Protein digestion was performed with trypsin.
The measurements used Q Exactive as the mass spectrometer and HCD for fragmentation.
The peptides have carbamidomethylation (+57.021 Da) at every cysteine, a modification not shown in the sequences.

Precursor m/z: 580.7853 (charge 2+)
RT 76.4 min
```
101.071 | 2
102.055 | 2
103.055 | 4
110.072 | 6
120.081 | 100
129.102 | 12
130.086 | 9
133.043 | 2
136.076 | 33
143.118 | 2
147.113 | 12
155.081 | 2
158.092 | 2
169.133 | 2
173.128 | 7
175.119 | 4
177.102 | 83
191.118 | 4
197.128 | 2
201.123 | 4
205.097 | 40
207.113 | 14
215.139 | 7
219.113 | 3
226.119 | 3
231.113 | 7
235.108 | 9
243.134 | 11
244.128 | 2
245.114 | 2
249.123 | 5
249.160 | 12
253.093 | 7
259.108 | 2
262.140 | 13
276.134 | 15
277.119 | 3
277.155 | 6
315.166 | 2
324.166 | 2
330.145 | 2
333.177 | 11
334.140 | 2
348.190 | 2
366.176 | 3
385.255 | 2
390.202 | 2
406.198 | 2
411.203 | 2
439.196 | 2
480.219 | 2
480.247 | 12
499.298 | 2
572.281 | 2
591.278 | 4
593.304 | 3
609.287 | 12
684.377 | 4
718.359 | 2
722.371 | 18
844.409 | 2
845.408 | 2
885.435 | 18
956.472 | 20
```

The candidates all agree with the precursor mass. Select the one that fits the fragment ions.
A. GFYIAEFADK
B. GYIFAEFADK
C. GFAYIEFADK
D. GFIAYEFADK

Best fit: C

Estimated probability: 99%
Peak identities:
* 102.055 = imm. E
* 120.081 = imm. F
* 129.102 = y1-H2O
* 130.086 = y1-NH3
* 136.076 = imm. Y
* 147.113 = y1
* 177.102 = a2
* 191.118 = int FA-CO
* 205.097 = b2
* 207.113 = int AY-CO
* 215.139 = int IE-CO
* 219.113 = int FA
* 235.108 = int AY
* 243.134 = int IE
* 244.128 = y2-H2O
* 245.114 = y2-NH3
* 249.123 = int EF-CO
* 249.160 = int YI-CO
* 259.108 = int EF-H2O
* 262.140 = y2
* 276.134 = b3
* 277.119 = int EF
* 277.155 = int YI
* 315.166 = y3-H2O
* 333.177 = y3
* 334.140 = int FAD
* 348.190 = int AYI
* 390.202 = int IEF
* 406.198 = int YIE
* 411.203 = a4
* 439.196 = b4
* 480.247 = y4
* 591.278 = y5-H2O
* 609.287 = y5
* 722.371 = y6
* 885.435 = y7
* 956.472 = y8
Probable second peptide in the scan: DHINLPGFCGQNPLR (3+, m/z 579.96): y1 175.119, b2 253.093, b3 366.176, y3 385.255, b4 480.219, y4 499.298, b5 593.304, y6 684.377, y7 844.409